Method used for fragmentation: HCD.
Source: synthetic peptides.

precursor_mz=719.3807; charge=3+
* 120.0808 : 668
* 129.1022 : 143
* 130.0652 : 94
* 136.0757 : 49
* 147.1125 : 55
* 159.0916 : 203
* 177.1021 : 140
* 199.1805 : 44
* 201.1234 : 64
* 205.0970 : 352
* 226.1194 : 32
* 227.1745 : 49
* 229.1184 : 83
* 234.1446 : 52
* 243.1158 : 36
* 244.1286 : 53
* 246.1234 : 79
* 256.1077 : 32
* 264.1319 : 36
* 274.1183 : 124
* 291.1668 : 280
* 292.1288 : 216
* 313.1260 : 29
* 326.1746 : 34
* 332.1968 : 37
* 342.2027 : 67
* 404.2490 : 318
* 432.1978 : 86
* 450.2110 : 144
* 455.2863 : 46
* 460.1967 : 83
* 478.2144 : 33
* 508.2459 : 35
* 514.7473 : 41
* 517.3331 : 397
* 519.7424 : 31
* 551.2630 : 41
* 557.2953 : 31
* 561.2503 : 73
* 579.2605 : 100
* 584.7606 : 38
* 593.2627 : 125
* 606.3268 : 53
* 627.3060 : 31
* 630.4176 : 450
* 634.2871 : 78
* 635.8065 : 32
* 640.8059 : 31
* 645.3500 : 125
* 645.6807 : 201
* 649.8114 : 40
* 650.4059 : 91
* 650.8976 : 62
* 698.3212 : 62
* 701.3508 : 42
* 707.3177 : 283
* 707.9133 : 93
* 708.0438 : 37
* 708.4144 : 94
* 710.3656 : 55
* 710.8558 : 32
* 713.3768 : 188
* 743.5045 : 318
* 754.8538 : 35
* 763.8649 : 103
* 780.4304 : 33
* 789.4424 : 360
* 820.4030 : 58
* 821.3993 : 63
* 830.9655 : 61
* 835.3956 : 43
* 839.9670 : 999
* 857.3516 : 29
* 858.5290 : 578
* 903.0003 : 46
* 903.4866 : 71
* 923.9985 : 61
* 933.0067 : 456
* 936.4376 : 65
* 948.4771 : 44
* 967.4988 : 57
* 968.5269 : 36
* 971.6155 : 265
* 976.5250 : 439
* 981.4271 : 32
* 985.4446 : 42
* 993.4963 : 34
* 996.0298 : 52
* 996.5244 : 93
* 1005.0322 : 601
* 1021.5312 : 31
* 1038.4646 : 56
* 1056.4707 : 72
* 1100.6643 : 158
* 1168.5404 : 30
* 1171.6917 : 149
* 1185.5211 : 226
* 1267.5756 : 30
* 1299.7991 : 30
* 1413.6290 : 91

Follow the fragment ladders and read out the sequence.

With m/z 719.3807 and charge 3+, the precursor has a neutral mass of 2155.120 Da.

y series, read from the C-terminus, beginning at water plus a proton (19.018):
y1 147.1125: +128.0947 = K
y2 234.1446: +87.0321 = S
y3 291.1668: +57.0222 = G
y4 404.2490: +113.0822 = L/I
y5 517.3331: +113.0841 = L/I
y6 630.4176: +113.0845 = L/I
y7 743.5045: +113.0869 = L/I
y8 858.5290: +115.0245 = D
y9 971.6155: +113.0865 = L/I
y10 1100.6643: +129.0488 = E
y11 1171.6917: +71.0274 = A
y12 1299.7991: +128.1074 = K
From: last y ion; to: whole peptide (MH+); difference: 856.33 = a gap, not read here

b-ion ladder, read starting at the N-terminus, from a single proton (1.007):
b2 205.0970: +204.0897 = a gap (could be F + G, in either order)
b3 292.1288: +87.0318 = S
b4 478.2144: +186.0856 = W
b5 579.2605: +101.0461 = T
b7 857.3516: +278.0911 = a gap (could be D + Y, or F + M, or M + M(+15.99), in either order)
b8 985.4446: +128.0930 = K
b9 1056.4707: +71.0261 = A
b10 1185.5211: +129.0504 = E
b12 1413.6290: +228.1079 = a gap (could be D + L/I, or E + V, or M + P, in either order)

Combined: [204.0897]SWT[278.0911]KAELDLLLLGSK. These steps give only the mass of each gap. Read L as L or I.

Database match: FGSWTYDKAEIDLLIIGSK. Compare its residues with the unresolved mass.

FG accounts for the 204.0897 gap (calc. 204.090).
YD accounts for the 278.0911 gap (calc. 278.090).
The whole peptide comes to 2155.120 Da, against 2155.120 measured.

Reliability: confident
Annotation: 120.0808 immonium F; 129.1022 y1-H2O; 136.0757 immonium Y; 147.1125 y1; 159.0916 immonium W; 177.1021 a2; 199.1805 int(LL-CO); 201.1234 int(ID-CO); 205.0970 b2; 227.1745 int(LL); 229.1184 int(ID); 234.1446 y2; 244.1286 int(DK); 264.1319 a3; 274.1183 b3-H2O; 291.1668 y3; 292.1288 b3; 342.2027 int(IDL); 404.2490 y4; 450.2110 a4; 455.2863 int(IDLL); 460.1967 b4-H2O; 478.2144 b4; 517.3331 y5; 519.7424 b9-H2O^2; 551.2630 a5; 561.2503 b5-H2O; 579.2605 b5; 584.7606 b10-NH3^2; 593.2627 b10^2; 630.4176 y6; 640.8059 b11-H2O^2; 649.8114 b11^2; 650.4059 y12^2; 698.3212 b12-H2O^2; 707.3177 b12^2; 707.9133 y13^2; 708.4144 y13^2+i; 713.3768 precursor-H2O^3; 743.5045 y7; 754.8538 b13-H2O^2; 763.8649 b13^2; 780.4304 y14-H2O^2; 789.4424 y14^2; 820.4030 b14^2; 830.9655 y15-H2O^2; 839.9670 y15^2; 857.3516 b7; 858.5290 y8; 923.9985 y16-H2O^2; 933.0067 y16^2; 971.6155 y9; 976.5250 y17^2; 985.4446 b8; 996.0298 y18-H2O^2; 996.5244 b18-H2O^2; 1005.0322 y18^2; 1038.4646 b9-H2O; 1056.4707 b9; 1100.6643 y10; 1171.6917 y11; 1185.5211 b10; 1299.7991 y12; 1413.6290 b12